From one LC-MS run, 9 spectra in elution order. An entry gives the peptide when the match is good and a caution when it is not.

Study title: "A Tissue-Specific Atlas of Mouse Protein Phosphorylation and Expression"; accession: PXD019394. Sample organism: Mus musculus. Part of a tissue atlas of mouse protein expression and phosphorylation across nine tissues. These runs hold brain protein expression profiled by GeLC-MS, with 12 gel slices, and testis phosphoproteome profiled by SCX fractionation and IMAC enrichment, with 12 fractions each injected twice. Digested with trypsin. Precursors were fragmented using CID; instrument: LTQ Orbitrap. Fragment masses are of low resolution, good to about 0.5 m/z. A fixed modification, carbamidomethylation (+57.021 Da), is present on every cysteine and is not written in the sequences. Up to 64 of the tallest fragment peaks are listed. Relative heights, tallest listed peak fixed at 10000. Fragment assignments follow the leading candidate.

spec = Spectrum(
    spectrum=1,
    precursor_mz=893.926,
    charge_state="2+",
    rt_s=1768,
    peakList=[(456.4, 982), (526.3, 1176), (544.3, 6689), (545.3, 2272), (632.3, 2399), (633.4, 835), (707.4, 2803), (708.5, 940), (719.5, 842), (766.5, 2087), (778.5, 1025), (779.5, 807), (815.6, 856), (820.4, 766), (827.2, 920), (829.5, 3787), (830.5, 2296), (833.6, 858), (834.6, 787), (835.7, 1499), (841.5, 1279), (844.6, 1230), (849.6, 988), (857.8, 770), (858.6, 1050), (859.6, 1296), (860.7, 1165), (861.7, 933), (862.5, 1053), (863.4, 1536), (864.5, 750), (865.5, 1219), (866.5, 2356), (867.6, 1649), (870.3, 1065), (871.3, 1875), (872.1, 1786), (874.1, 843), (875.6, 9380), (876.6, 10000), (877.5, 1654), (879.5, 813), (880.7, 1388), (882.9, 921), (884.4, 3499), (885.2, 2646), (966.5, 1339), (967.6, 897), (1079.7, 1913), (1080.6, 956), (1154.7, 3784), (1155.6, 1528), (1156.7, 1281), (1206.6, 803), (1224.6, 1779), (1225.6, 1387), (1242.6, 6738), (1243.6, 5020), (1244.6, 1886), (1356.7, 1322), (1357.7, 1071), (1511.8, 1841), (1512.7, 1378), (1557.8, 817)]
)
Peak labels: 544.3: y6; 707.4: y7 +Y; 778.5: y8 +A; 865.5: y9 +S; 966.5: y10 +T; 1154.7: y12 +ST; 1356.7: y14 +SD; 829.5: y17^2+ +TSL; 632.3: b6; 719.5: b7 +S; 1079.7: b11; 1242.6: b12 +Y; 1511.8: b15 +PGD; 526.3: y6-H2O; 1224.6: b12-H2O; 884.4: precursor-H2O^2+; 545.3: y6 13C; 633.4: b6 13C; 708.5: y7 13C; 967.6: y10 13C; 1080.6: b11 13C; 1155.6: y12 13C; 1225.6: b12-H2O 13C; 1243.6: b12 13C; 1357.7: y14 13C; 1512.7: b15 13C
Call: KTSLSDSTTSAYPGDAGK with an M+1 precursor (99%)

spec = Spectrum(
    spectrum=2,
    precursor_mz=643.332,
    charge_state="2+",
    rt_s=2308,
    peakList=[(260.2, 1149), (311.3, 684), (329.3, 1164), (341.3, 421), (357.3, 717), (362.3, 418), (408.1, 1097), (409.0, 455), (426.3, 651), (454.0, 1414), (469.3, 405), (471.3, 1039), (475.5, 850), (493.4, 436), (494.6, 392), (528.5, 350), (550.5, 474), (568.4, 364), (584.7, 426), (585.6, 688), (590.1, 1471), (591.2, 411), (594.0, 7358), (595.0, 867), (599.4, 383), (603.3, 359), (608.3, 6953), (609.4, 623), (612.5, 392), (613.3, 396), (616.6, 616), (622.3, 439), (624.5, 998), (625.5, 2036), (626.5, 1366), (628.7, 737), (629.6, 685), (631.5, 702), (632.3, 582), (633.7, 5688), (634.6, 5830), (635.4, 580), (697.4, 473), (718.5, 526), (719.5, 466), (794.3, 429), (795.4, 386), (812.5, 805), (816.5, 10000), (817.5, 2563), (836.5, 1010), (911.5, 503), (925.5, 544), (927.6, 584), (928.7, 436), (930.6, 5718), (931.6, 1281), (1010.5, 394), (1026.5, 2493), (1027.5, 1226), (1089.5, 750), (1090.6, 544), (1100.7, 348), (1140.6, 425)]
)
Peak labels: 260.2: y2 +IK; 718.5: y6; 1089.5: y10; 594.0: y11^2+ +P; 341.3: b4; 469.3: b5 +Q; 568.4: b6 +V; 697.4: b7 +E; 911.5: b9 +VN(+0.98); 1026.5: b10 +D; 357.3: y3-H2O; 927.6: y8-H2O; 634.6: precursor-H2O^2+; 928.7: y8-H2O 13C; 1027.5: b10 13C; 1090.6: y10 13C
Call: VPGSQVEVN(+0.98)DIK (95%)

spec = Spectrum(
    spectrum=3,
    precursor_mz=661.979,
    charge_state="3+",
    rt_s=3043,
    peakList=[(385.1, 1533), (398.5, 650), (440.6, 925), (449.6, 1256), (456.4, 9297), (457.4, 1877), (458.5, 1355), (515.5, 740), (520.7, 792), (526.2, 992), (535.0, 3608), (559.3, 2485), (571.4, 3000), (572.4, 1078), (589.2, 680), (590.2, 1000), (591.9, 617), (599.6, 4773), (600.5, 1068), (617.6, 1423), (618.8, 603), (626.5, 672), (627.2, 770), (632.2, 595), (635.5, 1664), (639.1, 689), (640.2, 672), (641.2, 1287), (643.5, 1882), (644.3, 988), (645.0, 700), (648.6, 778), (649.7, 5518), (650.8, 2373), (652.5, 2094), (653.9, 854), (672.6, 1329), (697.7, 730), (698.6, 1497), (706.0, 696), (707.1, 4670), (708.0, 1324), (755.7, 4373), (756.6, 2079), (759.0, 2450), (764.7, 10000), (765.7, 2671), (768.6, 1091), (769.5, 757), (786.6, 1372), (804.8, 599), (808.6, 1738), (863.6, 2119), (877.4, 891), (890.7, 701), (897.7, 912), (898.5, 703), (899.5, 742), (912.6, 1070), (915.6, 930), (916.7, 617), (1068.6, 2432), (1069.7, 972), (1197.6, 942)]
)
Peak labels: 456.4: y4; 571.4: y5 +D; 672.6: y6 +T; 786.6: y7 +N; 915.6: y8 +E; 912.6: b8; 1068.6: b10 +GV; 535.0: b10^2+; 1197.6: b11 +E; 599.6: b11^2+; 707.1: b13^2+ +NT; 764.7: b14^2+ +D; 768.6: y7-H2O; 755.7: b14-H2O^2+; 457.4: y4 13C; 572.4: y5 13C; 916.7: y8 13C; 1069.7: b10 13C
Call: DQGLHVDFGVENTDPSPR with an M+1 precursor (90%)

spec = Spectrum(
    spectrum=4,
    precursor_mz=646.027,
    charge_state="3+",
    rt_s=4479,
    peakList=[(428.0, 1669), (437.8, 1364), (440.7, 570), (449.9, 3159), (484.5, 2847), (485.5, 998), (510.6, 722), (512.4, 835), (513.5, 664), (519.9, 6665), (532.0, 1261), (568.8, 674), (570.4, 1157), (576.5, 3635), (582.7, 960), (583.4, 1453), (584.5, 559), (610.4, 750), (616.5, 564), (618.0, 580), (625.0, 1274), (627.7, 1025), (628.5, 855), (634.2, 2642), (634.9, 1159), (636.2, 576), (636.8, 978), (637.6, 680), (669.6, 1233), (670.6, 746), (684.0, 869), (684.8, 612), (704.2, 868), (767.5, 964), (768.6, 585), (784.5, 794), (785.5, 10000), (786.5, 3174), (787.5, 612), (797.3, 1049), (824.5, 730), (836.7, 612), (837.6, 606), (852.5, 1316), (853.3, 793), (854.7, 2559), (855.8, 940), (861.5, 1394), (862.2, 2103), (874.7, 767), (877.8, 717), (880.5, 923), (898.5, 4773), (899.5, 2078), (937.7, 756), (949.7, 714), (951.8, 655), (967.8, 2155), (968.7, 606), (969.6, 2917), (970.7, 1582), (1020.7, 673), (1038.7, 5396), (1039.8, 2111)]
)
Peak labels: 512.4: y4; 583.4: y5 +A; 785.5: y7 +N(+0.98)S; 898.5: y8 +I; 449.9: y8^2+; 969.6: y9 +A; 684.0: y13^2+; 797.3: y15^2+ +LL; 861.5: y16^2+ +E; 570.4: b5; 669.6: b6 +V; 854.7: b8 +NA; 967.8: b9 +I; 484.5: b9^2+; 1038.7: b10 +A; 519.9: b10^2+; 576.5: b11^2+ +I; 634.2: b12^2+ +N(+0.98); 949.7: b9-H2O; 1020.7: b10-H2O; 625.0: b12-H2O^2+; 704.2: b14-H2O^2+; 584.5: y5 13C; 786.5: y7 13C; 855.8: b8 13C; 899.5: y8 13C; 968.7: b9 13C; 970.7: y9 13C; 1039.8: b10 13C
Call: TLELLVNAIAIN(+0.98)SAYTTK (98%)

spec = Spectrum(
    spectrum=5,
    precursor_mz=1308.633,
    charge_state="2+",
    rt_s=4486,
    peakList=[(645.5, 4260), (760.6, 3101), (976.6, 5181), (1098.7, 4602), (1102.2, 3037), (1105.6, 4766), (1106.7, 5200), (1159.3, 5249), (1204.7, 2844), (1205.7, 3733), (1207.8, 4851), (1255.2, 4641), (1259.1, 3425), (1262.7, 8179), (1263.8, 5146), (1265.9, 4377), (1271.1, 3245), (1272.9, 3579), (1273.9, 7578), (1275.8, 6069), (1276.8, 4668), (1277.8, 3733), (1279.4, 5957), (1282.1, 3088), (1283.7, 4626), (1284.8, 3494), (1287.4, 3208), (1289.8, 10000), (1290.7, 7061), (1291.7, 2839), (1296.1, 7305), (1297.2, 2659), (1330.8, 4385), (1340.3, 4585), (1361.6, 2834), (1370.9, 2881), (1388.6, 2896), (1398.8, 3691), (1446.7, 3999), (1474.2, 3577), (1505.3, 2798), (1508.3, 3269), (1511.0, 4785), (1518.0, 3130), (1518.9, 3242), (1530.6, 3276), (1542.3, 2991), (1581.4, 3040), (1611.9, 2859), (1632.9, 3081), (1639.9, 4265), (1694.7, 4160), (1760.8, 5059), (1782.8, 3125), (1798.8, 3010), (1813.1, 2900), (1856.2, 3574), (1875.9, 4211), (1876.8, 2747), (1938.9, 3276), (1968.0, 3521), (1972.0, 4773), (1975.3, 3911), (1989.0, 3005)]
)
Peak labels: 645.5: y5; 760.6: y6 +D; 976.6: y8 +SE; 1105.6: y9 +E; 1204.7: y10 +V; 1388.6: y12 +AL; 1518.0: y13 +E; 1632.9: y14 +D; 1760.8: y15 +K; 1875.9: y16 +D; 1975.3: y17 +V; 1102.2: y19^2+ +LD; 1098.7: b10; 1511.0: b14; 1639.9: b15 +E; 1856.2: b17 +SE; 1370.9: y12-H2O; 1611.9: a15; 1518.9: y13 13C; 1876.8: y16 13C
Call: LADLLDVDKDEALVESEDYFSTK with an M+1 precursor (98%)

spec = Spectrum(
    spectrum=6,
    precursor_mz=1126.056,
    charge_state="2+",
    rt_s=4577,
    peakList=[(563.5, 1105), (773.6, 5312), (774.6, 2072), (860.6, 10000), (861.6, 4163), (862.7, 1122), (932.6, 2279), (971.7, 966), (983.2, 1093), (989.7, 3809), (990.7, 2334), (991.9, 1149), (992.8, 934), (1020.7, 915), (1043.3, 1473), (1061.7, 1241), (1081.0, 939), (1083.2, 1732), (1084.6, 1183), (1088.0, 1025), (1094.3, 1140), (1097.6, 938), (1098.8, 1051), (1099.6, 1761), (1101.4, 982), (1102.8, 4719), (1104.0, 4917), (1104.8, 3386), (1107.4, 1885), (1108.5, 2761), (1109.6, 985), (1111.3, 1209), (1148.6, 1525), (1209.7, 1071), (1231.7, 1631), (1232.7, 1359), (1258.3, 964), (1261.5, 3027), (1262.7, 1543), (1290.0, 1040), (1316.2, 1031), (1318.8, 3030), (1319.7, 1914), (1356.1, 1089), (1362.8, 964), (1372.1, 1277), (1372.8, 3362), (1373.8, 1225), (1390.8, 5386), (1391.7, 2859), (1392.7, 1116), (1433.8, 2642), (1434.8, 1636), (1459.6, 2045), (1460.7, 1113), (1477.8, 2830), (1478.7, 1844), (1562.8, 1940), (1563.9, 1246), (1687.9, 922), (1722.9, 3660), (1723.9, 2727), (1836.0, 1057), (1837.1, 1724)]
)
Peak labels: 563.5: y5; 773.6: y7 +PL; 860.6: y8 +S; 989.7: y9 +E; 1102.8: y10 +L; 1231.7: y11 +E; 1318.8: y12 +S; 1433.8: y13 +D; 1562.8: y14 +E; 1722.9: y15 +C; 1836.0: y16 +L; 932.6: b8; 1148.6: b10 +SE; 1390.8: b12 +LE; 1477.8: b13 +S; 1687.9: b15 +PL; 971.7: y9-H2O; 1372.8: b12-H2O; 774.6: y7 13C; 861.6: y8 13C; 990.7: y9 13C; 1232.7: y11 13C; 1319.7: y12 13C; 1373.8: b12-H2O 13C; 1391.7: b12 13C; 1434.8: y13 13C; 1478.7: b13 13C; 1563.9: y14 13C; 1723.9: y15 13C
Call: GPLFLCEDSELESPLSELSK with an M+1 precursor (99%)

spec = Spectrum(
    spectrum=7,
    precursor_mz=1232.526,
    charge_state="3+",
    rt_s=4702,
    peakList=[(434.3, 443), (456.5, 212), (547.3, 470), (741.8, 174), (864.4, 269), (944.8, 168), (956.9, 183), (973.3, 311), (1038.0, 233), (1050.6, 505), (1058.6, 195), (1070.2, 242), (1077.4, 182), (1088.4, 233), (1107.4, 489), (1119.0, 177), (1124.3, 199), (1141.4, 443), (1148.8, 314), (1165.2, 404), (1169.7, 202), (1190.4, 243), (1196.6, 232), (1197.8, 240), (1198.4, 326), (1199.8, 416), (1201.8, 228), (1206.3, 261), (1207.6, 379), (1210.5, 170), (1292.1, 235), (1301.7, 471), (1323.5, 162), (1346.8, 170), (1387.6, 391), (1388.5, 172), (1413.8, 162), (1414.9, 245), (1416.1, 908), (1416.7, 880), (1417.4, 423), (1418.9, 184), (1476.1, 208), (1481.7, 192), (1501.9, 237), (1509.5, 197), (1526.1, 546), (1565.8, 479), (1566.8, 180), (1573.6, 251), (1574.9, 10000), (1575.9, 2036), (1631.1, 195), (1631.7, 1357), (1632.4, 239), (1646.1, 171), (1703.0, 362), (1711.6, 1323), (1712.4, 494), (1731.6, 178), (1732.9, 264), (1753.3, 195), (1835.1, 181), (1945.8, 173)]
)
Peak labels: 973.3: y16^2+; 1165.2: y20^2+; 1301.7: y22^2+ +LC; 1387.6: y24^2+ +GD; 1416.1: y25^2+ +G; 1526.1: y27^2+ +GY; 1574.9: y28^2+ +P; 1711.6: y30^2+ +CL; 434.3: b3 +CLC; 547.3: b4 +L; 864.4: b7 +PGY; 1481.7: b13; 1190.4: b21^2+; 1565.8: y28-H2O^2+; 1732.9: b16-H2O
Call: CLCLPGYGGDLCDVGLHFCSPGWEAFQGACYK with an M+1 precursor (85%)

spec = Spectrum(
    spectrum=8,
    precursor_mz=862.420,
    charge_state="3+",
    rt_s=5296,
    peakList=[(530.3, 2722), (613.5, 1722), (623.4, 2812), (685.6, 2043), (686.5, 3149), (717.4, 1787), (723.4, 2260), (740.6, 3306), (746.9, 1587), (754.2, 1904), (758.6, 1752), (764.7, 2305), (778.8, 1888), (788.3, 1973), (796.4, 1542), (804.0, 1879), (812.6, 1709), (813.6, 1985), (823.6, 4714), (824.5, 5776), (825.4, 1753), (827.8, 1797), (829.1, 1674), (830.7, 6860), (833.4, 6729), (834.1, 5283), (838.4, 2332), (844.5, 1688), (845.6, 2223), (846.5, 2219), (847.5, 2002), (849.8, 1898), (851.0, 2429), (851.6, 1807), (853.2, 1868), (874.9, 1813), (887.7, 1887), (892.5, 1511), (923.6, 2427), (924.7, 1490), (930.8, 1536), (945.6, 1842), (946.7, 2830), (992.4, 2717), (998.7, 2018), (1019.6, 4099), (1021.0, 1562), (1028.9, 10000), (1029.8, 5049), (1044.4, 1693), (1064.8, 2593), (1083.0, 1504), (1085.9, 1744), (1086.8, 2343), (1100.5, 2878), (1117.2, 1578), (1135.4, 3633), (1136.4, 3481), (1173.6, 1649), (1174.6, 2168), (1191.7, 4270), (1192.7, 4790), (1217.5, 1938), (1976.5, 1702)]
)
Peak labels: 717.4: y6; 830.7: y7 +L; 945.6: y8 +D; 1173.6: y10 +DL; 685.6: y12^2+ +PV; 833.4: y15^2+ +PPT; 923.6: y16^2+ +T(+79.97); 1028.9: y18^2+ +PL; 530.3: b6; 740.6: b8 +PL; 764.7: b15^2+; 992.4: b19^2+; 1085.9: b20^2+ +W; 1135.4: b21^2+ +V; 1191.7: b22^2+ +L; 813.6: y7-NH3; 874.9: y16-H3PO4^2+; 723.4: b8-NH3; 823.6: b9-H3PO4
Call: TGQGDAPLT(+79.97)PPTPVDLDLDWVLGK (75%); alternatively TGQGDAPLTPPT(+79.97)PVDLDLDWVLGK (10%)

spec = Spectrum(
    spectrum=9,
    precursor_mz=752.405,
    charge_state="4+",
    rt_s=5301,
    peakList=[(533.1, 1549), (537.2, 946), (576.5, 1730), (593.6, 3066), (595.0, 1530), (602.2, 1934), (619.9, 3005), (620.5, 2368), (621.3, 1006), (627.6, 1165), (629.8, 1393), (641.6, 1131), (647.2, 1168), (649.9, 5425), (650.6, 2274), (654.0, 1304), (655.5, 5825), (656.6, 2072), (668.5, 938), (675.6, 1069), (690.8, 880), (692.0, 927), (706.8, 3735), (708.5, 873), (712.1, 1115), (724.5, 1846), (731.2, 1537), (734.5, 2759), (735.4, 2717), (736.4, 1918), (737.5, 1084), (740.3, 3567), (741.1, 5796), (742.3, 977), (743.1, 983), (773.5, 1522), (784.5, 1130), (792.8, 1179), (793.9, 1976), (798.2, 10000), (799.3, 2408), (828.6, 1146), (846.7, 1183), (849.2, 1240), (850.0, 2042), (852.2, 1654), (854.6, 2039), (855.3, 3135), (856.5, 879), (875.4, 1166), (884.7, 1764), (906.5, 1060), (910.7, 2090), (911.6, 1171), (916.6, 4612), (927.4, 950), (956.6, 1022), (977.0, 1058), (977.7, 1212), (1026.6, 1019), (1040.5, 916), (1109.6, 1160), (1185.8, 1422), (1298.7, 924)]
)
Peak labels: 927.4: y8; 619.9: y11^2+ +SSH; 655.5: y12^2+ +A; 712.1: y13^2+ +L; 740.3: y14^2+ +G; 798.2: y15^2+ +D; 854.6: y16^2+ +L; 1185.8: b10; 593.6: b10^2+; 1298.7: b11 +L; 649.9: b11^2+; 706.8: b12^2+ +L; 849.2: b15^2+ +DGL; 884.7: b16^2+ +A; 576.5: y10^2+ or b5
Call: FLTDVLHEVMLLDGLASSHPVSQEVLR with an M+1 precursor (99%)